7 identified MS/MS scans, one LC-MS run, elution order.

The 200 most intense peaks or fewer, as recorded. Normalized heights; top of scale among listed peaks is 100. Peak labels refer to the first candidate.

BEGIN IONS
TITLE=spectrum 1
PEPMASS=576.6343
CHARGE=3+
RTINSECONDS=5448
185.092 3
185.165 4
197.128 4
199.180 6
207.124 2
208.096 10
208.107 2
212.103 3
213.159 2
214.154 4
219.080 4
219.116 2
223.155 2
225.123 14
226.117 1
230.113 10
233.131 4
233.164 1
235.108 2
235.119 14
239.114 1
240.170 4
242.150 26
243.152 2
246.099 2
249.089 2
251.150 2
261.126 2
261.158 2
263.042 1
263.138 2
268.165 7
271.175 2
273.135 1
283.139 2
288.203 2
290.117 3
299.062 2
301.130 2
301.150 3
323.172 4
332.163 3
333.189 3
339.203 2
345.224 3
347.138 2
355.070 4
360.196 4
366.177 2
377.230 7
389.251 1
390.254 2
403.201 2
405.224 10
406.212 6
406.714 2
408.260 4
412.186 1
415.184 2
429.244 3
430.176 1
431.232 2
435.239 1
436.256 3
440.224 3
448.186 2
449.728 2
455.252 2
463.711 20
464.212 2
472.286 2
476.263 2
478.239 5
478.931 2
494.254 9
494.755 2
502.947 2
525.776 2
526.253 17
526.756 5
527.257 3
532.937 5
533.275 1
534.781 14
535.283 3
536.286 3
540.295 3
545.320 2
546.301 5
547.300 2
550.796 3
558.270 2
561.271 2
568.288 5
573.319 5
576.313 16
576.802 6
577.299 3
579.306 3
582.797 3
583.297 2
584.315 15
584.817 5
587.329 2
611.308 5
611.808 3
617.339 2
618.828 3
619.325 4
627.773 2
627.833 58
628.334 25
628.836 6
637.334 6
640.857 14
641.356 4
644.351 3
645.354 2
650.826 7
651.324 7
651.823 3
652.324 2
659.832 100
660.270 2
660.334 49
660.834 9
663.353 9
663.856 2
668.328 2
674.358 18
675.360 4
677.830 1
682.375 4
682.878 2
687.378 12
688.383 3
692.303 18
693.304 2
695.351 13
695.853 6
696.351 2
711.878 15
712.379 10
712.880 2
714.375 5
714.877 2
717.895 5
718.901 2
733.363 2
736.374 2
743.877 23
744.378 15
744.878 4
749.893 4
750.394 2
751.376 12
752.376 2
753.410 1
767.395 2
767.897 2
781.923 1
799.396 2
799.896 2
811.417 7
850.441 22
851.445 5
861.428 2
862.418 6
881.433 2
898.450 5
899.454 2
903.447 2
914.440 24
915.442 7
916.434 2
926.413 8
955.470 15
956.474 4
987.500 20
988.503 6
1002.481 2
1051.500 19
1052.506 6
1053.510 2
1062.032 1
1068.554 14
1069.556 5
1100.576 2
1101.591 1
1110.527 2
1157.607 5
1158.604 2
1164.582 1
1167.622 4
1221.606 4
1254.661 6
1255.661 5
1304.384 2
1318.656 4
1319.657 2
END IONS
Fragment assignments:
m/z 212.103: b3-H2O
m/z 230.113: b3
m/z 283.139: b4-H2O
m/z 301.150: b4
m/z 345.224: y3
m/z 406.212: y8++
m/z 406.714: y8++ 13C
m/z 430.176: b5-H2O
m/z 448.186: b5
m/z 449.728: y9++
m/z 478.239: y10++
m/z 525.776: y11-H2O++
m/z 533.275: a6
m/z 534.781: y11++
m/z 535.283: y11++ 13C
m/z 546.301: y5
m/z 547.300: y5 13C
m/z 561.271: b6
m/z 582.797: b13-H2O++
m/z 583.297: b13-H2O++ 13C
m/z 584.315: y12++
m/z 584.817: y12++ 13C
m/z 617.339: y6
m/z 640.857: y13++
m/z 641.356: y13++ 13C
m/z 674.358: y7
m/z 675.360: y7 13C
m/z 682.375: y14-CH4SO++
m/z 682.878: y14-CH4SO++ 13C
m/z 714.375: y14++
m/z 714.877: y14++ 13C
m/z 717.895: y15-CH4SO++
m/z 749.893: y15++
m/z 750.394: y15++ 13C
m/z 811.417: y8
m/z 898.450: y9
m/z 899.454: y9 13C
m/z 955.470: y10
m/z 956.474: y10 13C
m/z 1068.554: y11
m/z 1069.556: y11 13C
m/z 1164.582: b13-H2O
m/z 1167.622: y12
Call: TGAAM[+15.9949]IVLGSHGASNLGR (prob. 0.99)
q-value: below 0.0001
Protein match: Universal stress protein family (CT0106, Q8KG62)
Location: 97-114

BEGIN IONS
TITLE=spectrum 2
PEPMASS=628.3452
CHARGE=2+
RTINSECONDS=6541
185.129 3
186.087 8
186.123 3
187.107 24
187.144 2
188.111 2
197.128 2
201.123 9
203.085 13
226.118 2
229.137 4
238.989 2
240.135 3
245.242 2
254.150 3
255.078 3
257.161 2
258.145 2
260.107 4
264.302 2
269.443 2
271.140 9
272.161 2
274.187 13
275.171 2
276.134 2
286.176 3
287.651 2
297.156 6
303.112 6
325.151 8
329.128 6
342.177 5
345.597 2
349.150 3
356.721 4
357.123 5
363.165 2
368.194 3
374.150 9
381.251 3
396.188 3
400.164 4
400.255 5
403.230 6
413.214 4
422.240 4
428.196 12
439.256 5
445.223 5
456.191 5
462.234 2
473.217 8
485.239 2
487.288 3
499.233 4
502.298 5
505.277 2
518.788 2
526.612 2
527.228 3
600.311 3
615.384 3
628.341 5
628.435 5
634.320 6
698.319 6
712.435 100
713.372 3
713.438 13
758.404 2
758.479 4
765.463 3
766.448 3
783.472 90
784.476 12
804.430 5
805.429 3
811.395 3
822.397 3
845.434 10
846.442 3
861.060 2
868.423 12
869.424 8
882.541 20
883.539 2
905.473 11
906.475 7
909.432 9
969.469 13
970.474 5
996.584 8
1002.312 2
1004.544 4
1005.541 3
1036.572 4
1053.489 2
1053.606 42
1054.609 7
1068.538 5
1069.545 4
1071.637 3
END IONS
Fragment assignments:
m/z 203.085: b2
m/z 257.161: y2-NH3
m/z 260.107: b3
m/z 271.140: int. GNV
m/z 274.187: y2
m/z 303.112: int. MGN
m/z 342.177: int. GNVA
m/z 356.721: y6++
m/z 357.123: b4-NH3
m/z 374.150: b4
m/z 381.251: int. VAPL
m/z 403.230: y3
m/z 439.256: int. PLVE
m/z 445.223: a5
m/z 456.191: b5-NH3
m/z 473.217: b5
m/z 502.298: y4
m/z 518.788: y10-NH3++
m/z 527.228: b6-NH3
m/z 615.384: y5
m/z 628.341: p++
m/z 712.435: y6
m/z 713.438: y6 13C
m/z 765.463: y7-H2O
m/z 766.448: y7-NH3
m/z 783.472: y7
m/z 784.476: y7 13C
m/z 882.541: y8
m/z 883.539: y8 13C
m/z 996.584: y9
m/z 1036.572: y10-NH3
m/z 1053.606: y10
m/z 1054.609: y10 13C
Call: AMGNVAPLVEVR (prob. 0.99)
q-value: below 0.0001
Protein match: Small ribosomal subunit protein uS7 (rpsG, P59060)
Location: 65-76
Further peaks fit a co-eluting peptide: SVVTGIEM[+15.9949]FQK (2+), giving b2 187.107, y2 275.171, b3 286.176, y3 422.240, y5 698.319, y7 868.423, y8 969.469, y9 1068.538

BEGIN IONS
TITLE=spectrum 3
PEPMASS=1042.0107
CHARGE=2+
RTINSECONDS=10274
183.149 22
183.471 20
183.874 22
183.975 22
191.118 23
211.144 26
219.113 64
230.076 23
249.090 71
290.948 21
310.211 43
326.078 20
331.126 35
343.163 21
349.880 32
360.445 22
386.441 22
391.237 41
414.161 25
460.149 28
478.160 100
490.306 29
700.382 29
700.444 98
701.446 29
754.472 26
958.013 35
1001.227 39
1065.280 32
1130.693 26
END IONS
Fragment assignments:
m/z 249.090: b2
m/z 310.211: int. PLV
m/z 331.126: int. TND
m/z 343.163: int. NDI
m/z 391.237: y3
m/z 414.161: b4-CH4SO
m/z 460.149: b4-H2O
m/z 478.160: b4
m/z 490.306: y4
m/z 700.444: y6
m/z 701.446: y6 13C
Call: M[+15.9949]TNDIFDISDNTPLVLMK (prob. 0.90)
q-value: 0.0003
Protein match: Cysteine synthase/cystathionine beta-synthase family protein (CT1921, Q8KB68)
Location: 1-18

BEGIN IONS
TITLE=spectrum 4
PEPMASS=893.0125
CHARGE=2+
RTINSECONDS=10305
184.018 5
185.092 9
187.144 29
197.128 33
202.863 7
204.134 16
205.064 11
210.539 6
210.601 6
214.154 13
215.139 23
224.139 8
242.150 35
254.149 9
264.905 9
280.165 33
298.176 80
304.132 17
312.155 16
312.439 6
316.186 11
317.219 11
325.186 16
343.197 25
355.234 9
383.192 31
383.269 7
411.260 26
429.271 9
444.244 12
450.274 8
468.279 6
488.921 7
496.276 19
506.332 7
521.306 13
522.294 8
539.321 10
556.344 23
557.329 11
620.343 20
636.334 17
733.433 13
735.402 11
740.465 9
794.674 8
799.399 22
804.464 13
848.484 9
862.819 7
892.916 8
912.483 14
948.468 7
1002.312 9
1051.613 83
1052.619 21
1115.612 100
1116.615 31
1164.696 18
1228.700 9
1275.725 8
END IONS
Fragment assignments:
m/z 187.144: a2
m/z 197.128: b2-H2O
m/z 204.134: y2
m/z 205.064: int. GM[+15.9949]
m/z 214.154: int. IQ-CO
m/z 215.139: b2
m/z 242.150: int. IQ
m/z 298.176: b3-H2O
m/z 304.132: int. GM[+15.9949]V
m/z 312.155: int. PVD
m/z 316.186: b3
m/z 317.219: y3
m/z 325.186: int. TIQ-H2O
m/z 343.197: int. TIQ
m/z 355.234: int. IQI
m/z 383.192: int. PVDA
m/z 411.260: b4-H2O
m/z 429.271: b4
m/z 444.244: int. TTIQ
m/z 496.276: int. PVDAI
m/z 539.321: b5-H2O
m/z 556.344: y6-CH4SO
m/z 557.329: b5
m/z 620.343: y6
m/z 733.433: y7
m/z 740.465: y8-CH4SO
m/z 804.464: y8
m/z 1051.613: y11-CH4SO
m/z 1052.619: y11-CH4SO 13C
m/z 1115.612: y11
m/z 1116.615: y11 13C
m/z 1164.696: y12-CH4SO
m/z 1228.700: y12
Call: LTTIQIPVDAIGM[+15.9949]VIGK (prob. 0.99)
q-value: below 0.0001
Protein match: Polyribonucleotide nucleotidyltransferase (pnp, Q8KBY3)
Location: 572-588

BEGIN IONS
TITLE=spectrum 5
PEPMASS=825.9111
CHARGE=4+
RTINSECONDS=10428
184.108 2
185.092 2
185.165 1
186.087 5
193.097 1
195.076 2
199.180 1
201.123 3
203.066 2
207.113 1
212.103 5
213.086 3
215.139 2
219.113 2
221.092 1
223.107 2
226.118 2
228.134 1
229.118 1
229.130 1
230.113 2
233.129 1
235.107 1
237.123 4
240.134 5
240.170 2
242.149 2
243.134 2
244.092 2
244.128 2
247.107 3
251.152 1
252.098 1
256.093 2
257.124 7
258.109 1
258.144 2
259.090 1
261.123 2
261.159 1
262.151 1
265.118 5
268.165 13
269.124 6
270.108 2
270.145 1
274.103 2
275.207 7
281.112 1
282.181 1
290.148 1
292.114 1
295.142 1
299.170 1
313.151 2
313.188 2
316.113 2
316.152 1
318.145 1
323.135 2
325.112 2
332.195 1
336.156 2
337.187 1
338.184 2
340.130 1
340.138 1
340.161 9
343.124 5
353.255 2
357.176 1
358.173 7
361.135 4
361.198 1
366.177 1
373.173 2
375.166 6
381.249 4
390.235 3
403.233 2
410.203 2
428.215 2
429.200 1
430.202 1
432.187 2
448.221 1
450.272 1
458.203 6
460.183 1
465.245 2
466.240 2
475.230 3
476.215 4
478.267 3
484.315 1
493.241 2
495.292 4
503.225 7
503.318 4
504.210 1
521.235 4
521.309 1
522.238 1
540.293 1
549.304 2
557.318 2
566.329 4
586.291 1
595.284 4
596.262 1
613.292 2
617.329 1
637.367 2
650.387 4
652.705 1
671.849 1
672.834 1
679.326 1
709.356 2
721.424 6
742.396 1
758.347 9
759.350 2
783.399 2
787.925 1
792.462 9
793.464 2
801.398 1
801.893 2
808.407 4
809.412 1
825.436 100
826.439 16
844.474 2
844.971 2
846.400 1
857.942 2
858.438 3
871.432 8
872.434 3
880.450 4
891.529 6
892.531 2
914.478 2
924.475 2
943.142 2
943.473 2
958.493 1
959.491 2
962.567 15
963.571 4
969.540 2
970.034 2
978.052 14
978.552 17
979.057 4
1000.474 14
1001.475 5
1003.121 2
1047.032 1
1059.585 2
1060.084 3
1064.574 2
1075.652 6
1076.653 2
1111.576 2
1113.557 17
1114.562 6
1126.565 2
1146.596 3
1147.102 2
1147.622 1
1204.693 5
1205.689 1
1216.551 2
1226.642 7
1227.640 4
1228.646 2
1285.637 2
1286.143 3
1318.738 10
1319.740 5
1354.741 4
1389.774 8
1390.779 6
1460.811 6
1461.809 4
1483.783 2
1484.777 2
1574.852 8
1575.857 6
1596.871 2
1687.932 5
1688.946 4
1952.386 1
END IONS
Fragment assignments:
m/z 240.134: int. SIG-H2O
m/z 256.093: b3-H2O
m/z 258.144: int. SIG
m/z 274.103: b3
m/z 316.152: int. DSI
m/z 338.184: y2
m/z 343.124: b4-H2O
m/z 361.135: b4
m/z 373.173: int. DSIG
m/z 466.240: y3
m/z 484.315: int. LEKI
m/z 595.284: y4
m/z 742.396: y11++
m/z 758.347: y5
m/z 759.350: y5 13C
m/z 871.432: y6
m/z 872.434: y6 13C
m/z 943.142: y23+++
m/z 943.473: y23+++ 13C
m/z 1000.474: y7
m/z 1001.475: y7 13C
m/z 1047.032: y16++
m/z 1113.557: y8
m/z 1114.562: y8 13C
m/z 1146.596: y18++
m/z 1147.102: y18++ 13C
m/z 1226.642: y9
m/z 1227.640: y9 13C
m/z 1228.646: y9 13C2
m/z 1285.637: y20++
m/z 1286.143: y20++ 13C
m/z 1354.741: y10
m/z 1483.783: y11
m/z 1484.777: y11 13C
m/z 1596.871: y12
Call: GTDSIGSIDYAKEHTELEKIIELYEQYR (prob. 0.99)
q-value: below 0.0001
Protein match: Peptidase, M16 family (CT1548, Q8KC77)
Location: 77-104
Further peaks fit a co-eluting peptide: AGQTYPAVLNAANEIAVAAFLDKK (3+), giving b3 257.124, y2 275.207, b4 358.173, y3 390.235, y4 503.318, b5 521.235, y5 650.387, y6 721.424, y7 792.462, y8 891.529, y9 962.567, y10 1075.652, y11 1204.693, y12 1318.738, y13 1389.774, y14 1460.811, y15 1574.852, y16 1687.932

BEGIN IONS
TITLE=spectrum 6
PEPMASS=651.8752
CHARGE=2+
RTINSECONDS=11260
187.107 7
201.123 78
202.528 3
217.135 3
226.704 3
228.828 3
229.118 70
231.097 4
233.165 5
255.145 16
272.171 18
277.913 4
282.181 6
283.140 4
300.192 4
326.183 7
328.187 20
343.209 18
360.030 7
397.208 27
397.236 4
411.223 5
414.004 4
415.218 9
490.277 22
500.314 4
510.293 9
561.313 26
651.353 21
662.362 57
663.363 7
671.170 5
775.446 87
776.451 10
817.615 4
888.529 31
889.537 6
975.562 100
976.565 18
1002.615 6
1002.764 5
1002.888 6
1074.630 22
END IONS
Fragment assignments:
m/z 187.107: int. VS
m/z 201.123: a2
m/z 229.118: b2
m/z 255.145: y2-NH3
m/z 272.171: y2
m/z 300.192: a3
m/z 326.183: y3-NH3
m/z 328.187: b3
m/z 343.209: y3
m/z 397.208: b4-H2O
m/z 415.218: b4
m/z 490.277: y4
m/z 510.293: b5-H2O
m/z 561.313: y5
m/z 662.362: y6
m/z 663.363: y6 13C
m/z 775.446: y7
m/z 776.451: y7 13C
m/z 888.529: y8
m/z 889.537: y8 13C
m/z 975.562: y9
m/z 976.565: y9 13C
m/z 1074.630: y10
Call: DLVSILTAFAPR (prob. 0.99)
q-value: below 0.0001
Protein match: DNA-dependent ATPase, SNF2 family protein (CT0906, Q8KDY8)
Location: 735-746

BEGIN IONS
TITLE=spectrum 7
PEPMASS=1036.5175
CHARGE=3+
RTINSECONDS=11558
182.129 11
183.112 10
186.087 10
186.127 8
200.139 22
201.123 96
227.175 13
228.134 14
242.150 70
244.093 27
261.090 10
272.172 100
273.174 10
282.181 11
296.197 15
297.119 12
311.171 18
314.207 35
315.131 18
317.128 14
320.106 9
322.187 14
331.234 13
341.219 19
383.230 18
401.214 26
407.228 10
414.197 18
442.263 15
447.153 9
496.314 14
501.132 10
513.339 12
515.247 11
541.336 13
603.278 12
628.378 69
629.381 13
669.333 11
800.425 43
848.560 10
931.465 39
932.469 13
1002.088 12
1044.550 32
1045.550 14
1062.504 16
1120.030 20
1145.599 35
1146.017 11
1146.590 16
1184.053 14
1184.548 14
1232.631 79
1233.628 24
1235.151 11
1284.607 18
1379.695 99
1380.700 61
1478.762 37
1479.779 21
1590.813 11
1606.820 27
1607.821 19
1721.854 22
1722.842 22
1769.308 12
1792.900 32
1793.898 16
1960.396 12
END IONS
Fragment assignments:
m/z 183.112: b2-H2O
m/z 186.087: int. NA
m/z 200.139: int. QV-CO
m/z 201.123: b2
m/z 227.175: int. LL
m/z 228.134: int. QV
m/z 242.150: int. LQ
m/z 244.093: int. EN
m/z 261.090: int. ME
m/z 272.172: y2
m/z 273.174: y2 13C
m/z 296.197: b3-H2O
m/z 297.119: int. ENA-H2O
m/z 314.207: b3
m/z 315.131: int. ENA
m/z 317.128: int. NAM
m/z 341.219: int. LQV
m/z 401.214: y3
m/z 414.197: int. VENA
m/z 442.263: b4
m/z 447.153: int. MEAD
m/z 513.339: a5
m/z 541.336: b5
m/z 628.378: y5
m/z 629.381: y5 13C
m/z 800.425: y7
m/z 931.465: y8
m/z 932.469: y8 13C
m/z 1044.550: y9
m/z 1045.550: y9 13C
m/z 1062.504: y19++
m/z 1145.599: y10
m/z 1184.053: y21++
m/z 1184.548: y21++ 13C
m/z 1232.631: y11
m/z 1233.628: y11 13C
m/z 1379.695: y12
m/z 1380.700: y12 13C
m/z 1478.762: y13
m/z 1606.820: y14
m/z 1607.821: y14 13C
m/z 1721.854: y15
m/z 1792.900: y16
m/z 1793.898: y16 13C
Call: SLLQVTVENAMEADQVFSTLMGDKVEPR (prob. 0.99)
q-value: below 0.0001
Protein match: DNA gyrase subunit B (gyrB, Q8KAA3)
Location: 604-631

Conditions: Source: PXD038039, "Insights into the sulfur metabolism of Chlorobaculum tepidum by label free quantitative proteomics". Derived from Chlorobaculum tepidum TLS. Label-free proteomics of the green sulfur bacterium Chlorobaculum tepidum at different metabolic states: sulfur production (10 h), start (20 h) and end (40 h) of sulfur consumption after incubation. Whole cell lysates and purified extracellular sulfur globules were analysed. Conditions of this sample: material: whole cell lysate; time: 40 hours post incubation. The peptides come from proteins digested with trypsin. The data were collected using HCD fragmentation.